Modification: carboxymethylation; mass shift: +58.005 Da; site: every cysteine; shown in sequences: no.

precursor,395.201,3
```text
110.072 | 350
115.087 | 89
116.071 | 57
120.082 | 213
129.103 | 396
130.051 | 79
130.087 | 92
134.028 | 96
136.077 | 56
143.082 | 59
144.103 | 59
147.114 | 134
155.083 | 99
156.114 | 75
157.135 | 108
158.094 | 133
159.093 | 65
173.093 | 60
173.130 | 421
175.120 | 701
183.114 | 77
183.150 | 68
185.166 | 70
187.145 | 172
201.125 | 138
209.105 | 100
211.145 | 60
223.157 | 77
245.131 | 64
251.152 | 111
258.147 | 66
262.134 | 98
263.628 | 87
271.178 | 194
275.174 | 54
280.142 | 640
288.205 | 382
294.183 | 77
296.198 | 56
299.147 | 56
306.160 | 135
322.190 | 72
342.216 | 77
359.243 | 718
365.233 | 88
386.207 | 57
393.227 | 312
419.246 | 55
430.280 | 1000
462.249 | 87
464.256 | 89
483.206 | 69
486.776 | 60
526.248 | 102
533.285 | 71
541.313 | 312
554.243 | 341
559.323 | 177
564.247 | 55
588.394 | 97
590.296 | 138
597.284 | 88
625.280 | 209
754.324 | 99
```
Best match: AAHLCAEAALR
Confidence: near certain
Modifications: only the fixed ones
Elemental formula: C49H82N16O16S
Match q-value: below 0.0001
Protein match: Proliferation-associated protein 2G4 (Pa2g4, P50580)
Neutral mass: 1182.581 Da
Order not shown by the fragments: none
Assignments: 110.07 is Imm-H; 115.09 is a2; 143.08 is b2; 158.09 is y1-NH3; 175.12 is y1; 209.11 is internal-AH; 223.16 is internal-HL-CO; 251.15 is internal-HL; 262.13 is b3-H2O; 271.18 is y2-NH3; 280.14 is b3; 288.21 is y2; 322.19 is internal-AHL; 342.22 is y3-NH3; 359.24 is y3; 365.23 is a4; 393.23 is b4; 430.28 is y4; 483.21 is internal-AHLC; 526.25 is a5; 541.31 is y5-H2O; 554.24 is b5; 559.32 is y5; 597.28 is a6; 625.28 is b6; 754.32 is b7

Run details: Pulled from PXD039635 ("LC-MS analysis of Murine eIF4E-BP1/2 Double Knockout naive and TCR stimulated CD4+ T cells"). Sample from Mus musculus. Recorded for this sample: material: CD4+ T cells. Digestion of the proteins employed trypsin. Mass spectrometer used: Orbitrap Fusion.